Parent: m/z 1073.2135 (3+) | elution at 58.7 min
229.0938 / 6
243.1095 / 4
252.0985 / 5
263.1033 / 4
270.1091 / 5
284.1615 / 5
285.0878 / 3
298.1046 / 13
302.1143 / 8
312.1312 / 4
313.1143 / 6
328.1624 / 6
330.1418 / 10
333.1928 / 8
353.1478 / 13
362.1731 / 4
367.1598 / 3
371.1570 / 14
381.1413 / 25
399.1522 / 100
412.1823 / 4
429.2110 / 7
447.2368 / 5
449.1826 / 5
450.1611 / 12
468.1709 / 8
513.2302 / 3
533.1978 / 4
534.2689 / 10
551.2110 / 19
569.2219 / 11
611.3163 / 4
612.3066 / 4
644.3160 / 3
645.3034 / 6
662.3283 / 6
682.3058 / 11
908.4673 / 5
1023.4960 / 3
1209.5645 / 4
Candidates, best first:
#1 (pyro)-QDATSTIISITNNVIGQGLVWDFVQSNWK, probable, 90%
Formula: C145H221N37O46 | Mass error: +3.0 ppm | From protein: Aminopeptidase N (ANPEP, P15144) | Protein's organism: Homo sapiens | Measured neutral mass: 3216.619 Da | Order taken from the database: Q1-A3, S5-V20, F23-V24, W28-K29
Explained peaks: 229.0938 is int. NN | 243.1095 is int. GQG | 263.1033 is int. DF | 270.1091 is a3 | 298.1046 is b3 | 302.1143 is int. WD | 312.1312 is int. TNN-H2O | 328.1624 is int. NNV | 330.1418 is int. TNN | 333.1928 is y2 | 362.1731 is int. DFV | 371.1570 is a4 | 381.1413 is b4-H2O | 399.1522 is b4 | 429.2110 is int. TNNV | 447.2368 is y3 | 449.1826 is int. WDF | 468.1709 is b5-H2O | 534.2689 is y4 | 569.2219 is b6-H2O | 644.3160 is y5-H2O | 645.3034 is y5-NH3 | 662.3283 is y5 | 682.3058 is b7-H2O | 908.4673 is y7 | 1023.4960 is y8 | 1209.5645 is y9

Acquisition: The sample is from Homo sapiens. Sample conditions: material: urinary exosomes. Protease used: trypsin. The technique used to fragment the peptides was HCD.